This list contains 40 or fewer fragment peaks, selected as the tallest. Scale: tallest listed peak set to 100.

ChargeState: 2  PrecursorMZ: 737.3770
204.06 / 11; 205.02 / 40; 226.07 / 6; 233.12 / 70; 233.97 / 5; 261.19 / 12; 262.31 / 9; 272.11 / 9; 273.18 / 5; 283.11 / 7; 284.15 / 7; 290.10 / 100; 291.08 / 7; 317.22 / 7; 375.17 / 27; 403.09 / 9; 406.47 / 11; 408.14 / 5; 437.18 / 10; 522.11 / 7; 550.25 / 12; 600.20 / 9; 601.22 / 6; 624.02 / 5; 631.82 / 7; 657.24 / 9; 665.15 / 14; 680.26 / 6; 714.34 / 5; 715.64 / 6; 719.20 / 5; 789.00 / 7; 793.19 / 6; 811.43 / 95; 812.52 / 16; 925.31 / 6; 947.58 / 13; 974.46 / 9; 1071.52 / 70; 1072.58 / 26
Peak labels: y3 at 375.17; y5 at 600.20; y6 at 657.24; y7 at 714.34; y8 at 811.43; y8++ at 406.47; y9 at 974.46; y10 at 1071.52; b2 at 233.12; b3 at 290.10; b4 at 403.09; b3-H2O at 272.11; a2 at 205.02; y8 M+1 at 812.52; y10 M+1 at 1072.58
Sequence: TMGLPYPGGPQIDK - 99%
Modified residues: none | Calculated monoisotopic mass: 1472.7334 Da | Precursor mass error: +4.1 ppm | Share of listed intensity explained: 73% | Cleavages seen: 9 of 13 | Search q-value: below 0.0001 | Source protein: tRNA N6-adenosine threonylcarbamoyltransferase (tsaD, O05518) | Species: Bacillus subtilis | Precursor neutral mass: 1472.739 Da

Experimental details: This sample is of Bacillus subtilis subsp. subtilis NCIB 3610 = ATCC 6051 = DSM 10 origin. Sample conditions: strain: NCIB 3610; material: pellicle biofilm cells; time: 32 h. The peptides result from digestion with trypsin. Which fragmentation method? HCD. MS2 resolution: low (0.5 m/z tolerance).